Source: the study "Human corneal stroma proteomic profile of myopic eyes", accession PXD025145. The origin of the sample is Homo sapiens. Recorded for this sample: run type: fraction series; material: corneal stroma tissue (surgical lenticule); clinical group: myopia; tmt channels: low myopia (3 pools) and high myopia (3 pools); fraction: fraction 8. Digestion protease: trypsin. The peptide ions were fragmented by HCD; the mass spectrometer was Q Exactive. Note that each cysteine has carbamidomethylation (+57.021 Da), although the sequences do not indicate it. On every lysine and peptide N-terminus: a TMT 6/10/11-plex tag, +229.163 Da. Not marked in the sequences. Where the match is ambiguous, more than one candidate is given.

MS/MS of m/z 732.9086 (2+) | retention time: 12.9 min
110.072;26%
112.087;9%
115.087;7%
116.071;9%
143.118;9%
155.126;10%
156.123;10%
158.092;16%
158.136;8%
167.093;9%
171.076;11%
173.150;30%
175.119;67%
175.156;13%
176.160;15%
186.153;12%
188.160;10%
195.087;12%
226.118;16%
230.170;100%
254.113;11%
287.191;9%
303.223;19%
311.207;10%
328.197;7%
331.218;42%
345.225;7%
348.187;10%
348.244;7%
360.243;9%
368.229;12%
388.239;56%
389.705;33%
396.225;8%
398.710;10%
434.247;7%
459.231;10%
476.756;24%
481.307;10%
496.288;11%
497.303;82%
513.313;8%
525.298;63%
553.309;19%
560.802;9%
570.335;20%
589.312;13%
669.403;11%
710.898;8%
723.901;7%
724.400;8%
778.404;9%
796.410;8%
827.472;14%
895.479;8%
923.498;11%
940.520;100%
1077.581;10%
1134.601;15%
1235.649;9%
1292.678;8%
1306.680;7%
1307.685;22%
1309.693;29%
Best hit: TGHP[Oxidation]GTVGPAGIR - 0.90
Mods: oxidation on P4
Elemental formula: C60[13C]4H106N19[15N]O19
Calculated mass: 1463.8048 Da
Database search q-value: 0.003
Organism: Homo sapiens
Marked peaks:
110.072;26% Imm-H
112.087;9% Imm-R-NH3
115.087;7% ?
116.071;9% ?
143.118;9% ?
155.126;10% ?
156.123;10% ?
158.092;16% y1-NH3
158.136;8% ?
167.093;9% internal-GH-CO
171.076;11% internal-P[Oxidation]G
173.150;30% ?
175.119;67% y1
175.156;13% ?
176.160;15% ?
186.153;12% ?
188.160;10% ?
195.087;12% internal-GH
226.118;16% internal-GPA
230.170;100% cleaved tag
254.113;11% ?
287.191;9% ?
303.223;19% a1
311.207;10% ?
328.197;7% y3-NH3
331.218;42% b1
345.225;7% y3
348.187;10% ?
348.244;7% ?
360.243;9% a2
368.229;12% ?
388.239;56% b2
389.705;33% b6-H2O(2+)
396.225;8% ?
398.710;10% b6(2+)
434.247;7% ?
459.231;10% ?
476.756;24% b8(2+)
481.307;10% ?
496.288;11% y5-NH3
497.303;82% a3
513.313;8% y5
525.298;63% b3
553.309;19% y6-NH3
560.802;9% b10(2+)
570.335;20% y6
589.312;13% b11(2+)
669.403;11% y7
710.898;8% ?
723.901;7% precursor-H2O(2+)
724.400;8% precursor-NH3(2+)
778.404;9% b6-H2O
796.410;8% b6
827.472;14% y9
895.479;8% b7
923.498;11% y10-NH3
940.520;100% y10
1077.581;10% y11
1134.601;15% y12
1235.649;9% ?
1292.678;8% ?
1306.680;7% ?
1307.685;22% ?
1309.693;29% ?